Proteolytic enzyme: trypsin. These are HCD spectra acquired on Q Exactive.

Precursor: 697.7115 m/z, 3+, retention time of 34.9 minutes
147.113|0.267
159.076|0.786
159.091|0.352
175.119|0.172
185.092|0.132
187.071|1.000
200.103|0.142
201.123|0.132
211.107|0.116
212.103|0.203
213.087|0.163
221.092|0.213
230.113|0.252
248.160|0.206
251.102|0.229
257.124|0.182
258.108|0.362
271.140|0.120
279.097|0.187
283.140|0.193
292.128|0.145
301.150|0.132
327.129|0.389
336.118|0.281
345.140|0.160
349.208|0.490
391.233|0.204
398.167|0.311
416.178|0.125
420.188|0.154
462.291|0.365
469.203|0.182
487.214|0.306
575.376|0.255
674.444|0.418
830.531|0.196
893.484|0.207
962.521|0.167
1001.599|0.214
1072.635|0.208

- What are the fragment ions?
  147.113 y1 | 248.160 y2 | 349.208 y3 | 462.291 y4 | 575.376 y5 | 674.444 y6 | 830.531 y8 | 1001.599 y10 | 1072.635 y11 | 187.071 b2 | 258.108 b3 | 345.140 b4 | 416.178 b5 | 487.214 b6 | 327.129 b4-H2O | 398.167 b5-H2O | 469.203 b6-H2O | 159.076 a2 | 230.113 a3 | 200.103 int. AQ | 221.092 int. YG | 257.124 int. GAQ | 271.140 int. AQA | 292.128 int. YGA | 301.150 int. AASA | 420.188 int. YGAQ

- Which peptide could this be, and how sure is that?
  DAASAAIYGAQAGNGVVIITTK
Posterior probability: 0.99